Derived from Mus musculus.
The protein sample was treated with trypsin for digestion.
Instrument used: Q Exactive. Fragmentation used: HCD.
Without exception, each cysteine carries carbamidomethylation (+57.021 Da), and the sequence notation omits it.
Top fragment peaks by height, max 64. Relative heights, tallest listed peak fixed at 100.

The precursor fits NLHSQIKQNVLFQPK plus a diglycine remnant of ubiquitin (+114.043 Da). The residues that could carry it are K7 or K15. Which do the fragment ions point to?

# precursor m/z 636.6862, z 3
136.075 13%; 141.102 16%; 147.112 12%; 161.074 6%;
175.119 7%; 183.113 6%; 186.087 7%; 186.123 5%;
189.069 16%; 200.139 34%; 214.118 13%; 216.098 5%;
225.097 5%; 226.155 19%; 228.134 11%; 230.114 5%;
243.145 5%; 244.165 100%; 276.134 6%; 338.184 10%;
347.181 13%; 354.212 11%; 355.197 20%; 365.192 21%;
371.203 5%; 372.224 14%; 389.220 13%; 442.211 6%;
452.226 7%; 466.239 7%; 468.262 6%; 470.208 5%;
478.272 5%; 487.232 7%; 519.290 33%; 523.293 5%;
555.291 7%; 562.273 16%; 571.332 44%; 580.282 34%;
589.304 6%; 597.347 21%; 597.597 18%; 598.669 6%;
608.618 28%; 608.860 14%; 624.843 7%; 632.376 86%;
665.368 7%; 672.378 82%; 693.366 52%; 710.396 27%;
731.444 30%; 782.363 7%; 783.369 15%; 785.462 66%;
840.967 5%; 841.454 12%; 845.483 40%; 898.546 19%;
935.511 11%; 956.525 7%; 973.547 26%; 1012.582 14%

The modification is on K7: NLHSQIK[GG]QNVLFQPK. K7 accounts for y2 at 244.165, y4 at 519.290 and y5 at 632.376, which K15 cannot do.

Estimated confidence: high, 99%
Fragment assignments:
y1 147.112
int(NV-CO) 186.123
a2 200.139
int(NV) 214.118
int(SQ) 216.098
int(HS) 225.097
y2-H2O 226.155
b2 228.134
y2 244.165
int(FQ) 276.134
b6-H2O++ 338.184
b6++ 347.181
y3-H2O 354.212
y3-NH3 355.197
b3 365.192
int(K[GG]Q) 371.203
y3 372.224
int(LFQ) 389.220
b4 452.226
int(LHSQ) 466.239
b7++ 468.262
y4 519.290
b5-H2O 562.273
b5 580.282
b9++ 589.304
y14+++ 598.669
y5 632.376
a6 665.368
b6 693.366
y6 731.444
y13++ 840.967
y7 845.483
b7 935.511
y8-NH3 956.525
y8 973.547